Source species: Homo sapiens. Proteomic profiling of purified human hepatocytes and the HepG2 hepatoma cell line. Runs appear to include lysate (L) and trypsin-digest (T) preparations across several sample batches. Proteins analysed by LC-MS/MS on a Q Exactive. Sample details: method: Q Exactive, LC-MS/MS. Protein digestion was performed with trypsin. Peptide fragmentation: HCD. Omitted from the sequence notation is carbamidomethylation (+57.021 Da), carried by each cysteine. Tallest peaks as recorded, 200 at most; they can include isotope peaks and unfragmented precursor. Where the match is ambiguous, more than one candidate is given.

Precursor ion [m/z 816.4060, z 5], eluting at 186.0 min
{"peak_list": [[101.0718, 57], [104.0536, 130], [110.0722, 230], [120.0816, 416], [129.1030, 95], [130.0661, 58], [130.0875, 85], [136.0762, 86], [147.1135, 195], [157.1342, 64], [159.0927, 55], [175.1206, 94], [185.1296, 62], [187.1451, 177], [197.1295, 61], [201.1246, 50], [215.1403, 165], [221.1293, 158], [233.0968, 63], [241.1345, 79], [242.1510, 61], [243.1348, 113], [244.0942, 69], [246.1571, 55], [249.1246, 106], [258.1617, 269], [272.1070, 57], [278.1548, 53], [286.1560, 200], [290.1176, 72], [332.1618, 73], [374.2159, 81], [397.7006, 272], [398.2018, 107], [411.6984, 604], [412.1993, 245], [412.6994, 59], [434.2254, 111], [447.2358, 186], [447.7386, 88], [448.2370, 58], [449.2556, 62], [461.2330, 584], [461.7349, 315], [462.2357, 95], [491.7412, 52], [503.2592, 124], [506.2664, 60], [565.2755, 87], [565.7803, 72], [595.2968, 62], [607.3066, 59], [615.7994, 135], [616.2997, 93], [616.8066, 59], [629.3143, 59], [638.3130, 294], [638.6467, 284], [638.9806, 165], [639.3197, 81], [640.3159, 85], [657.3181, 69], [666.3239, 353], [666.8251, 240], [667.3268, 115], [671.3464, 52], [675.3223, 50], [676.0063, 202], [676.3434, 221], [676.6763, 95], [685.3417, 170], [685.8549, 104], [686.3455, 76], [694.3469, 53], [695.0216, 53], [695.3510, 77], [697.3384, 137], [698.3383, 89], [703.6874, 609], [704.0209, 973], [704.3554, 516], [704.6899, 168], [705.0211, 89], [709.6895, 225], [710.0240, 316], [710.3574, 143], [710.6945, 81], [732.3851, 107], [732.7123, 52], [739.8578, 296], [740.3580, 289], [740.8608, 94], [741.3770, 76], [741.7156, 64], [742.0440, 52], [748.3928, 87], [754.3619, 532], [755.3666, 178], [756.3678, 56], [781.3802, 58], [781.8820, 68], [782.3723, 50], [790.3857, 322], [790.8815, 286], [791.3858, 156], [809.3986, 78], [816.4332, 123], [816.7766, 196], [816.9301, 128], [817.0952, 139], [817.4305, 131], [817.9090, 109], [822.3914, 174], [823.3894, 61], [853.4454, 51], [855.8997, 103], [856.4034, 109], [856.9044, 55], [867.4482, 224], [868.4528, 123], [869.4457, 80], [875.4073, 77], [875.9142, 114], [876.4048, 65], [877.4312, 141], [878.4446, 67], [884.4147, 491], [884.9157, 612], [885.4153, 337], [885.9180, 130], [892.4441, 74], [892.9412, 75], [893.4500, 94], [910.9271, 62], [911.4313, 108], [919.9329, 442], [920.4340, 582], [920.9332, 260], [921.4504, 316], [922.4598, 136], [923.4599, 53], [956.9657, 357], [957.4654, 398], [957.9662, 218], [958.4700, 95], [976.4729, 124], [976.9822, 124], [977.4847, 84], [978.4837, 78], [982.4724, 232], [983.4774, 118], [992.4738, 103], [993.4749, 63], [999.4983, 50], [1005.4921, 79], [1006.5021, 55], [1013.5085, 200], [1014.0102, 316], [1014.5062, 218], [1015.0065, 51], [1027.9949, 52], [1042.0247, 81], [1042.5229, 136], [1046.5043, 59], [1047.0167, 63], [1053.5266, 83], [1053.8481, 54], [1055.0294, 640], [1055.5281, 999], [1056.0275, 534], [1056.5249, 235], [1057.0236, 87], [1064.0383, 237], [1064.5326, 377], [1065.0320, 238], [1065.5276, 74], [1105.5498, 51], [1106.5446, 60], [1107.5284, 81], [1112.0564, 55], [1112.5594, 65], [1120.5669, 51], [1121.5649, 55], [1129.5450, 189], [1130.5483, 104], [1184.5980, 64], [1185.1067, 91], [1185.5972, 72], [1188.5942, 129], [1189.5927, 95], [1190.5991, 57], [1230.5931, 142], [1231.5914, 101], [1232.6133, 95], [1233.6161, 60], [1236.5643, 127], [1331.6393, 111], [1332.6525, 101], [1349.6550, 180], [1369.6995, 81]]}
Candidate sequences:
1. DDRLGQHVPTLHPTSEELTIAGMTFTTFDLGGHEQAR (very high, 99%)
Calculated monoisotopic mass: 4076.9650 Da
Error: +7.0 ppm
Share of listed intensity explained: 71%
Cleavages seen: 24 of 36
Source protein: Small COPII coat GTPase SAR1A (SAR1A, Q9NR31)
Location: 47-83
Protein's organism: Homo sapiens
Observed mass: 4076.994 Da
Residues the ladder does not order: D1-H7, P9-H12, P13-E16
Fragment annotation: Q immonium = 101.0718, M immonium = 104.0536, H immonium = 110.0722, F immonium = 120.0816, internal IA-CO = 157.1342, y1 = 175.1206, internal IA = 185.1296, internal TL-CO = 187.1451, internal VP = 197.1295, internal TL = 215.1403, internal TF-CO = 221.1293, internal MT = 233.0968, internal IAG = 242.1510, internal EL = 243.1348, y2 = 246.1571, internal TF = 249.1246, internal GMT-H2O = 272.1070, internal GMT = 290.1176, y3 = 374.2159, b7(2+) = 411.6984, b7(2+)+i = 412.1993, b7(2+)+2i = 412.6994, y8(2+) = 434.2254, internal PTLH = 449.2556, b8(2+) = 461.2330, b8(2+)+i = 461.7349, b8(2+)+2i = 462.2357, y9(2+) = 491.7412, y4 = 503.2592, y10(2+) = 565.2755, y10(2+)+i = 565.7803, b16(3+) = 595.2968, y11(2+) = 615.7994, y11(2+)+i = 616.2997, y11(2+)+2i = 616.8066, b17(3+) = 638.3130, b17(3+)+i = 638.6467, b17(3+)+2i = 638.9806, b17(3+)+3i = 639.3197, y5 = 640.3159, y12-H2O(2+) = 657.3181, y12(2+) = 666.3239, y12(2+)+i = 666.8251, y12(2+)+2i = 667.3268, b18(3+) = 676.0063, b18(3+)+i = 676.3434, b18(3+)+2i = 676.6763, y6 = 697.3384, y6+i = 698.3383, b19(3+) = 709.6895, b19(3+)+i = 710.0240, b19(3+)+2i = 710.3574, b19(3+)+3i = 710.6945, y13(2+) = 739.8578, y13(2+)+i = 740.3580, y13(2+)+2i = 740.8608, y7 = 754.3619, y7+i = 755.3666, y7+2i = 756.3678, y14-H2O(2+) = 781.3802, y14-H2O(2+)+i = 781.8820, y14(2+) = 790.3857, y14(2+)+i = 790.8815, y14(2+)+2i = 791.3858, b7 = 822.3914, b7+i = 823.3894, y15(2+) = 855.8997, y15(2+)+i = 856.4034, y15(2+)+2i = 856.9044, y8 = 867.4482, y8+i = 868.4528, y16-H2O(2+) = 875.4073, y16-H2O(2+)+i = 875.9142, y16(2+) = 884.4147, y16(2+)+i = 884.9157, y16(2+)+2i = 885.4153, y16(2+)+3i = 885.9180, b16(2+) = 892.4441, b16(2+)+i = 892.9412, b16(2+)+2i = 893.4500, y17-H2O(2+) = 910.9271, y17-H2O(2+)+i = 911.4313, y17(2+) = 919.9329, y17(2+)+i = 920.4340, y17(2+)+2i = 920.9332, b8 = 921.4504, b8+i = 922.4598, b8+2i = 923.4599, b17(2+) = 956.9657, b17(2+)+i = 957.4654, b17(2+)+2i = 957.9662, b17(2+)+3i = 958.4700, y18(2+) = 976.4729, y18(2+)+i = 976.9822, y18(2+)+2i = 977.4847, y9 = 982.4724, y9+i = 983.4774, b18(2+) = 1013.5085, b18(2+)+i = 1014.0102, b18(2+)+2i = 1014.5062, b18(2+)+3i = 1015.0065, b19-H2O(2+) = 1055.0294, b19-NH3(2+) = 1055.5281, b19-NH3(2+)+i = 1056.0275, b19-NH3(2+)+2i = 1056.5249, b19-NH3(2+)+3i = 1057.0236, b19(2+) = 1064.0383, b19(2+)+i = 1064.5326, b19(2+)+2i = 1065.0320, b19(2+)+3i = 1065.5276, b20-NH3(2+) = 1112.0564, b20-NH3(2+)+i = 1112.5594, b20(2+) = 1120.5669, y10 = 1129.5450, y10+i = 1130.5483, b22(2+) = 1184.5980, b22(2+)+i = 1185.1067, y11 = 1230.5931, y11+i = 1231.5914, y12 = 1331.6393, y12+i = 1332.6525, b12 = 1369.6995